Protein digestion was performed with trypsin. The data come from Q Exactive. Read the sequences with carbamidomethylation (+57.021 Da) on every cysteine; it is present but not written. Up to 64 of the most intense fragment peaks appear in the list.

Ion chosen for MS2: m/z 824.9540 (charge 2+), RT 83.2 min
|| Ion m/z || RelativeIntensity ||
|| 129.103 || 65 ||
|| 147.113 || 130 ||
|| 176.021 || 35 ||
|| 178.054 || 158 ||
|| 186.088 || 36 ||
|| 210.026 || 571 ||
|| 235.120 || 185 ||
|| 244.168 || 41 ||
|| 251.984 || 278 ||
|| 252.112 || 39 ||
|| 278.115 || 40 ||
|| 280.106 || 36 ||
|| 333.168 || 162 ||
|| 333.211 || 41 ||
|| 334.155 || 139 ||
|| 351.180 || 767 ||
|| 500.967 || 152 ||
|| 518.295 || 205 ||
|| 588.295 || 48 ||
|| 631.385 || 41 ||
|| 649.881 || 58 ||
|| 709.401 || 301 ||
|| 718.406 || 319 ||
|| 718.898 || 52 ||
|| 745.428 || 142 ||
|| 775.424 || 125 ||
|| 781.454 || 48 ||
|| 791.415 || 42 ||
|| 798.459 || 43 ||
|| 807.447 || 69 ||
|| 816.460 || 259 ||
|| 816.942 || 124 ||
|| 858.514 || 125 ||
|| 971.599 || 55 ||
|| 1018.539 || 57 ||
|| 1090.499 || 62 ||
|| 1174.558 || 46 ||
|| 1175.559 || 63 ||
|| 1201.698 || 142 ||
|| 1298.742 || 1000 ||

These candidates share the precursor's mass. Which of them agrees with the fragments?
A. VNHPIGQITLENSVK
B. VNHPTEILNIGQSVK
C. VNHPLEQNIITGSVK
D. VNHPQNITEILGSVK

Answer: B (VNHPTEILNIGQSVK).

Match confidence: almost certain, 99%
Peak assignments:
| m/z | ion |
|---|---|
| 129.103 | y1-H2O |
| 147.113 | y1 |
| 186.088 | internal GQ |
| 235.120 | internal HP |
| 252.112 | internal NH |
| 333.168 | b3-H2O |
| 333.211 | y3 |
| 334.155 | b3-NH3 |
| 351.180 | b3 |
| 518.295 | y5 |
| 631.385 | y6 |
| 649.881 | y12 2+ |
| 709.401 | y13-H2O 2+ |
| 718.406 | y13 2+ |
| 745.428 | y7 |
| 775.424 | y14 2+ |
| 791.415 | b7 |
| 816.460 | precursor-NH3 2+ |
| 858.514 | y8 |
| 971.599 | y9 |
| 1018.539 | b9 |
| 1201.698 | y11 |
| 1298.742 | y12 |